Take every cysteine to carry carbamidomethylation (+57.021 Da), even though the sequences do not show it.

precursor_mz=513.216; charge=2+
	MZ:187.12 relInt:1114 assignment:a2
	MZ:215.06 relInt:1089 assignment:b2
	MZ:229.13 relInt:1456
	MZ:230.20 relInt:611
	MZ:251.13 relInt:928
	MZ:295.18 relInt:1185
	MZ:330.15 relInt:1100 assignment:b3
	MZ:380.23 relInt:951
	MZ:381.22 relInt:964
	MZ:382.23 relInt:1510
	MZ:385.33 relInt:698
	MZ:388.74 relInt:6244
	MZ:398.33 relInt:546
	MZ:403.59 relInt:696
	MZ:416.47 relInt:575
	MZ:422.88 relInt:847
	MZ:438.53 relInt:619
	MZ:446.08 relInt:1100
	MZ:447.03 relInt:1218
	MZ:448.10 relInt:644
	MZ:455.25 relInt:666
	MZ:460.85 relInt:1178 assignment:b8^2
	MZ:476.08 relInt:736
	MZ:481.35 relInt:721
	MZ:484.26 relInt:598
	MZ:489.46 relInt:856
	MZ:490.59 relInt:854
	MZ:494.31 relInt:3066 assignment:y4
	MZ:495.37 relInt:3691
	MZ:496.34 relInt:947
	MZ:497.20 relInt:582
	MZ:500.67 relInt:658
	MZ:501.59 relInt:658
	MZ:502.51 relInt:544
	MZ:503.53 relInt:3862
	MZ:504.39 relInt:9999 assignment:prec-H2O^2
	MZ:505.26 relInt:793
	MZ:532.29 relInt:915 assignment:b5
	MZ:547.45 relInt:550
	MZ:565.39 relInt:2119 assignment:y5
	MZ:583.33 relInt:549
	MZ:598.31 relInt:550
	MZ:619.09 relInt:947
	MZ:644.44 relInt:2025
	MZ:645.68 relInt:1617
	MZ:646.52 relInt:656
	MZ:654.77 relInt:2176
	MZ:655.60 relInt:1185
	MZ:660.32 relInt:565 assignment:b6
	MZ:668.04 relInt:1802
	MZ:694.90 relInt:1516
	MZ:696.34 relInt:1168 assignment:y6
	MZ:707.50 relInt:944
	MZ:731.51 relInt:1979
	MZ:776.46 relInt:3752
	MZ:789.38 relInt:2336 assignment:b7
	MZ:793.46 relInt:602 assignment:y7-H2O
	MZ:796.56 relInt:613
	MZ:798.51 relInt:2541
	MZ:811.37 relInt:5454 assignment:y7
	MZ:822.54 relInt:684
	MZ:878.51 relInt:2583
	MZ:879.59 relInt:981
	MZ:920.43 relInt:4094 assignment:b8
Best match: DVDMAKEMS
Assignment confidence: 0.99
Calculated mass: 1024.4205 Da
Bonds covered: 7 of 8
Cleavage: one end was not made by the enzyme
Residues the ladder does not order: D1-V2

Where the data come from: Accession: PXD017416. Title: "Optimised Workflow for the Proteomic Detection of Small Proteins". Sample from Bacillus subtilis subsp. subtilis str. 168. Conditions of this sample: strain: 168 trp+; material: cells (intracellular proteins); extract: Arg-C digest; method: LTQ Orbitrap Elite, CID. Precursor fragmentation: CID. Fragment m/z values are accurate only to about 0.5.